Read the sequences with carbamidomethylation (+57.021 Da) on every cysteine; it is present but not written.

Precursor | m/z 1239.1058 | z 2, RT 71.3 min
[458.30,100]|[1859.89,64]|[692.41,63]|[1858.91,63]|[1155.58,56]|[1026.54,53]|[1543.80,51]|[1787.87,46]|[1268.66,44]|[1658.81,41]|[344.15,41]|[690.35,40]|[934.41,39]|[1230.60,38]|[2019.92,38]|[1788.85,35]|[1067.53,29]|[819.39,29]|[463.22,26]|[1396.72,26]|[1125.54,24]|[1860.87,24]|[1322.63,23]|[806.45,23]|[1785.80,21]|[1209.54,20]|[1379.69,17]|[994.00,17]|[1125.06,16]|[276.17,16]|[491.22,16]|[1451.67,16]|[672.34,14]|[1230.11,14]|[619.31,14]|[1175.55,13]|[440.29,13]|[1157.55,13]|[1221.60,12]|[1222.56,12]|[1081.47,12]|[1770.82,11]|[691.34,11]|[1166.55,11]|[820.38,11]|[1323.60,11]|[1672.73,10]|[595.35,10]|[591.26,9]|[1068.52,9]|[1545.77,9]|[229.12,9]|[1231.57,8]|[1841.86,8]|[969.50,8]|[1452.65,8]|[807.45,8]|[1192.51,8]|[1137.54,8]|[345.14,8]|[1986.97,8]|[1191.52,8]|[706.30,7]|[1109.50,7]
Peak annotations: y4 at 458.30, y6 at 692.41, y16 at 1858.91, y10 at 1155.58, y9 at 1026.54, y13 at 1543.80, y15 at 1787.87, y11 at 1268.66, y14 at 1658.81, b3 at 344.15, b6 at 690.35, b8 at 934.41, p-NH3++ at 1230.60, b17 at 2019.92, y18++ at 1067.53, b7 at 819.39, a4 at 463.22, y12 at 1396.72, b11 at 1322.63, y7 at 806.45, b15 at 1785.80, b10 at 1209.54, y12-NH3 at 1379.69, y17++ at 994.00, y19++ at 1125.06, int. FK at 276.17, b4 at 491.22, b12 at 1451.67, b6-H2O at 672.34, p-H2O++ at 1230.11, b5 at 619.31, y4-H2O at 440.29, b20-NH3++ at 1157.55, b9 at 1081.47, y15-NH3 at 1770.82, y5 at 595.35, b2 at 229.12, y16-NH3 at 1841.86, y8 at 969.50, b10-NH3 at 1192.51, y17 at 1986.97, b10-H2O at 1191.52, b19++ at 1109.50
Peptide matches:
- IDDFKAEDFQIEGYNPHPTIK: 0.99
Molecular formula: C113H165N27O36; Theoretical neutral mass: 2476.1911 Da; Protein match: Thymidylate synthase (TYMS, P04818); Position in protein: 288-308; Measured neutral mass: 2476.197 Da; Residues whose order the peaks leave open: I1-D2, P18-T19, I20-K21

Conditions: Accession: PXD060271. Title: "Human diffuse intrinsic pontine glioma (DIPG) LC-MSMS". Species of origin: Homo sapiens. Conditions of this sample: material: cells; extract: anti-Flag immunoprecipitation. Digestion was done with trypsin. MS instrument: Q Exactive HF | fragmentation: HCD.